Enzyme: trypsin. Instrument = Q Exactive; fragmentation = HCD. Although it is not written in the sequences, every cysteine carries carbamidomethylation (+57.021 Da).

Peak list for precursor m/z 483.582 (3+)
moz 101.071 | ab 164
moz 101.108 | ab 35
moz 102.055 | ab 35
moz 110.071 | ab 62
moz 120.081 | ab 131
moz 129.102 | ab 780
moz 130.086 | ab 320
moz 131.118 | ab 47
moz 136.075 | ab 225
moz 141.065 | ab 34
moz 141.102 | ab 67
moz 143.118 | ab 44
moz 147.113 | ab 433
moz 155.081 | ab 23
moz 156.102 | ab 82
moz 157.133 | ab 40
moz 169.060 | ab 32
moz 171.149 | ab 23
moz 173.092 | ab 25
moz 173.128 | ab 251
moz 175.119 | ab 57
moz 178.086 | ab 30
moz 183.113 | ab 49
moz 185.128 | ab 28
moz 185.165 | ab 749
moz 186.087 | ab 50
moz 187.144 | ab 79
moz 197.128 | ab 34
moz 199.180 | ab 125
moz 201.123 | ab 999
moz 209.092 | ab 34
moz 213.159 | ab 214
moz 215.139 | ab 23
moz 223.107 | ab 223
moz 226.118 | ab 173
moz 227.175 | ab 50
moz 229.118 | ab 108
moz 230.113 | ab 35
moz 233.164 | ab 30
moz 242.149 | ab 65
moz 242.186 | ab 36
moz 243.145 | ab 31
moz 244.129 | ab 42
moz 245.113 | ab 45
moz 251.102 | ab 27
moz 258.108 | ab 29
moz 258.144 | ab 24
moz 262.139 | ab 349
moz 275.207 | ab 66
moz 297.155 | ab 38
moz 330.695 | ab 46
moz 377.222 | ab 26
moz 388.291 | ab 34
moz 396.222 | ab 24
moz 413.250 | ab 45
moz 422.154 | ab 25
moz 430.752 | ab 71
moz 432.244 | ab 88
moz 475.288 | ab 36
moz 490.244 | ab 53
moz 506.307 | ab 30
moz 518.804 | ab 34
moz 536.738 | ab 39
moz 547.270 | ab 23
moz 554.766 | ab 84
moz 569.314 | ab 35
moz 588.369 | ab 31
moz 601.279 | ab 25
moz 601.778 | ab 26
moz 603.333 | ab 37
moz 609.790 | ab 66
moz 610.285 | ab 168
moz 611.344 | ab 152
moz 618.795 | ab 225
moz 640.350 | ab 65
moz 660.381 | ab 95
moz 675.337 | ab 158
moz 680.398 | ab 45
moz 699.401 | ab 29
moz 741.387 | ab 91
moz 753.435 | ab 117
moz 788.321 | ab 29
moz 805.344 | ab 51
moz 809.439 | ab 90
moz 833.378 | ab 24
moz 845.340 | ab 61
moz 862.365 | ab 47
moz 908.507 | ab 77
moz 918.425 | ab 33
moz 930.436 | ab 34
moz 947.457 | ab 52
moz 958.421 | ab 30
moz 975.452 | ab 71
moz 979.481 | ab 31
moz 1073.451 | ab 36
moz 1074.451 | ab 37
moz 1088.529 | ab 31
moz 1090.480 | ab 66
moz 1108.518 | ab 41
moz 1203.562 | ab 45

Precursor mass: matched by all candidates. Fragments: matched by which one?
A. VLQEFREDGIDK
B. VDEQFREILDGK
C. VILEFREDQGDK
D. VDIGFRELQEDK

Which one? A, VLQEFREDGIDK. Ion matches (b and y): 11 for A, 3 for B, 5 for C and 3 for D.

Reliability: high
Assigned peaks:
101.071,immonium Q
101.108,immonium K
102.055,immonium E
120.081,immonium F
129.102,y1-H2O
130.086,y1-NH3
147.113,y1
185.165,a2
213.159,b2
244.129,y2-H2O
245.113,y2-NH3
262.139,y2
432.244,y4
490.244,y8++
547.270,y5
554.766,y9++
609.790,y10-H2O++
610.285,y10-NH3++
618.795,y10++
675.337,y11++
979.481,y8
1108.518,y9